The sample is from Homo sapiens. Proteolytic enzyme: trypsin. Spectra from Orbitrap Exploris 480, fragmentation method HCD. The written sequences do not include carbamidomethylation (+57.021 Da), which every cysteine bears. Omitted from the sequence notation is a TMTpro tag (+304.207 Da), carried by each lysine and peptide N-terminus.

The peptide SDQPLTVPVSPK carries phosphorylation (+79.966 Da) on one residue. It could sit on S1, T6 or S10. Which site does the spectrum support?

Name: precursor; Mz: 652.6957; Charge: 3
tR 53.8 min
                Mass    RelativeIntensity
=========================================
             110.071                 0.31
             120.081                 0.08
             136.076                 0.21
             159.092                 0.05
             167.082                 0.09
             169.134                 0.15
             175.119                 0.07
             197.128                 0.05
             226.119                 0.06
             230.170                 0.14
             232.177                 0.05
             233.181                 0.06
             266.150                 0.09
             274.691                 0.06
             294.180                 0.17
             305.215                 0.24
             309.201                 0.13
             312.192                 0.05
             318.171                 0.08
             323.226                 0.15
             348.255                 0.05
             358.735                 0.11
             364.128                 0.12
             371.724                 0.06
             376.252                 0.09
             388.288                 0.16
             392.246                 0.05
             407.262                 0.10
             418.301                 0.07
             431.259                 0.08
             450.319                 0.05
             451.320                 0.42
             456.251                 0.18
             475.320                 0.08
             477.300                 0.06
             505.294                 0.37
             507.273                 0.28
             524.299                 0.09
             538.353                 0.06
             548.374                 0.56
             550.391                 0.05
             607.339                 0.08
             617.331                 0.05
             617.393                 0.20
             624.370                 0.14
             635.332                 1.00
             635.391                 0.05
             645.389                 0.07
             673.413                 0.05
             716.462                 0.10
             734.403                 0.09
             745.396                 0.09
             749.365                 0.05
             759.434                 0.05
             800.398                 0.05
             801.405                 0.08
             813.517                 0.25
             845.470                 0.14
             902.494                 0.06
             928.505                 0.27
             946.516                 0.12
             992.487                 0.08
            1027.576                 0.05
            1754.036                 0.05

Take y5^2 at 456.251 and b6 at 946.516: this evidence fits S10 and not T6. Localization to S10 is in line with y5^2 at 456.251, b2 at 507.273 and b3 at 635.332; localization to S1 is not. Site: S10. Peptide: SDQPLTVPVS(ph)PK.

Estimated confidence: very high
Matched peaks: 635.33 b3, 548.37 y2, 451.32 y1, 507.27 b2, 928.51 b6-H2O, 813.52 y5-H3PO4, 305.22 whole tag, 617.39 y3-H3PO4, 456.25 y5^2, 294.18 int. PLT-H2O, 169.13 int. VP-CO, 845.47 b5, 309.20 y3-H3PO4^2, 364.13 int. PVS(ph), 946.52 b6, 358.74 y4-H3PO4^2, 407.26 y5-H3PO4^2, 716.46 y4-H3PO4, 607.34 a3, 226.12 int. QP, 274.69 y2^2, 312.19 int. PLT, 1027.58 b7-H2O, 197.13 int. VP, 392.25 b1